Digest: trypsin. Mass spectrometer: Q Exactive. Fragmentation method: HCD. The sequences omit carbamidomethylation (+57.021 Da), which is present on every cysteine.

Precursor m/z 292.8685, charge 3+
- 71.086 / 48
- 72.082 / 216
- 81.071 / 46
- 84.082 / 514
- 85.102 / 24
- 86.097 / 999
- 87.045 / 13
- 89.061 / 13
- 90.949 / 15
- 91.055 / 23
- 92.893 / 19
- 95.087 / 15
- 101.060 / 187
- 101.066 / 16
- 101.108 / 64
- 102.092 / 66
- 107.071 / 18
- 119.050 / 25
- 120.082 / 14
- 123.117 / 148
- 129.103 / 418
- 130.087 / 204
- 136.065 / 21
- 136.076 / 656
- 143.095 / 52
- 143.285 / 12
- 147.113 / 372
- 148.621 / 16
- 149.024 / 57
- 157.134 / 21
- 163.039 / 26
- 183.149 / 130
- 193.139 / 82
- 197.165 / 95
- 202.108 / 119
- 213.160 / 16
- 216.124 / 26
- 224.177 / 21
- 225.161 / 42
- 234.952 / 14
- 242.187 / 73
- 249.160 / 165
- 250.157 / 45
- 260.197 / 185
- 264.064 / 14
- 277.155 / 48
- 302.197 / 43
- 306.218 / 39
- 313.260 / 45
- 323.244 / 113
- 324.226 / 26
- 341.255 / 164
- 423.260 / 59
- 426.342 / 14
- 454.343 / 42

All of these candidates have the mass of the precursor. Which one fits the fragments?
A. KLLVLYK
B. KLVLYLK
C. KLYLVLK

Answer: B, KLVLYLK.

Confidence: firm, 98%
Fragment annotation:
147.113 y1
260.197 y2
423.260 y3
242.187 b2
341.255 b3
454.343 b4
129.103 y1-18
130.087 y1-17
224.177 b2-18
225.161 b2-17
323.244 b3-18
324.226 b3-17
101.108 a1
313.260 a3
426.342 a4
213.160 int. LV
249.160 int. LY-28
277.155 int. LY
72.082 imm V
84.082 imm K-17
86.097 imm L/I
136.076 imm Y